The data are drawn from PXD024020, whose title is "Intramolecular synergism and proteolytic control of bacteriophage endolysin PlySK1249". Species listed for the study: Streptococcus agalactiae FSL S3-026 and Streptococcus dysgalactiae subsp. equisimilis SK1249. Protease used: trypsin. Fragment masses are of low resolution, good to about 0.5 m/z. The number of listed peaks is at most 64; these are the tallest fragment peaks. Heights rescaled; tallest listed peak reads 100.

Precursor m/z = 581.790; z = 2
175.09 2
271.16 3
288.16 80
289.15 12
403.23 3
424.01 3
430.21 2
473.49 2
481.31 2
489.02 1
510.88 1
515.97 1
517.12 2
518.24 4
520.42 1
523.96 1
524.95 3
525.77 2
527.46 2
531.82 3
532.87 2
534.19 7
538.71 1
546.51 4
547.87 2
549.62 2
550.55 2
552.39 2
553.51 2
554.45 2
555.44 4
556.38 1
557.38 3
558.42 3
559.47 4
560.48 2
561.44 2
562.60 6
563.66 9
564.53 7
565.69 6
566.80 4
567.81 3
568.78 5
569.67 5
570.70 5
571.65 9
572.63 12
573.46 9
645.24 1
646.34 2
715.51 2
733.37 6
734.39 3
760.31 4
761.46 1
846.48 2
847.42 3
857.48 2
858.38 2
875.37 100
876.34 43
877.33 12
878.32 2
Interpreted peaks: y2 +IR at 288.16; y3 +D at 403.23; y4 +D at 518.24; y5 +K at 646.34; y6 +S at 733.37; y9(2+) +SDL at 524.95; b5 at 430.21; b8 +SKD at 760.31; b9 +D at 875.37; y2-NH3 at 271.16; b9-H2O at 857.48; precursor-H2O(2+) at 572.63; y6 isotope at 734.39; b8 isotope at 761.46; b9 isotope at 876.34
Putative peptide: GGSDLSKDDIR
Chance of being right: 0.99
Modified residues: none
Monoisotopic mass: 1161.5626 Da
Intensity explained: 61%
Bond coverage: 6 of 10
Precursor neutral mass: 1161.565 Da